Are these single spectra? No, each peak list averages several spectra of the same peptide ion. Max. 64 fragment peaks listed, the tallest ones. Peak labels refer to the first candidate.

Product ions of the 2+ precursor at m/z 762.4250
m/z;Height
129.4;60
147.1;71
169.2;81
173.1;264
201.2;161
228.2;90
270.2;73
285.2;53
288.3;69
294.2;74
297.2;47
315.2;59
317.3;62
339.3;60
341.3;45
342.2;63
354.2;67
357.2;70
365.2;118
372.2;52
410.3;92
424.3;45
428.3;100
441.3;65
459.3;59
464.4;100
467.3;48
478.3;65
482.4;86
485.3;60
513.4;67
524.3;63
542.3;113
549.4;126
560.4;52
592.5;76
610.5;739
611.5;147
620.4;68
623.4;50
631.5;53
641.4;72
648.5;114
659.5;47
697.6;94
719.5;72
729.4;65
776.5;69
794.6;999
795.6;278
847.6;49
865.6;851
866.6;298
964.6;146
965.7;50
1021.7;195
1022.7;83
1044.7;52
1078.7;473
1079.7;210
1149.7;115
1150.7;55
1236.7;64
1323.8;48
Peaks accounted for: y(1) at 147.1; a(2) at 173.1; b(2) at 201.2; y(2)-H2O at 228.2; b(3)-H2O at 270.2; b(3) at 288.3; y(3) at 317.3; b(4)-H2O at 357.2; b(5)-H2O at 428.3; b(6)-H2O at 485.3; y(5) at 513.4; b(7)-H2O at 542.3; b(7) at 560.4; y(6)-H2O at 592.5; y(6) at 610.5; y(6) isotope at 611.5; a(8) at 631.5; b(8)-H2O at 641.4; b(8) at 659.5; y(7) at 697.6; y(8)-H2O at 776.5; y(8) at 794.6; y(8) isotope at 795.6; y(9)-H2O at 847.6; y(9) at 865.6; y(9) isotope at 866.6; y(10) at 964.6; y(10) isotope at 965.7; y(11) at 1021.7; y(11) isotope at 1022.7; y(12) at 1078.7; y(12) isotope at 1079.7; y(13) at 1149.7; y(13) isotope at 1150.7; y(14) at 1236.7; y(15) at 1323.8
Peptide call: SLSSAGGVAPSPPVAVK, probability 99%
Molecular formula: C67H114N18O22
Calculated mass: 1522.8355 Da
Bonds covered: 13 of 16
Order not fixed by the main ion series: S1-L2, P13-V14, A15-V16

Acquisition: Taxonomy: Zea mays. Ion dissociation was performed by HCD. Fragments were measured at unit resolution, so match them within 0.5 m/z.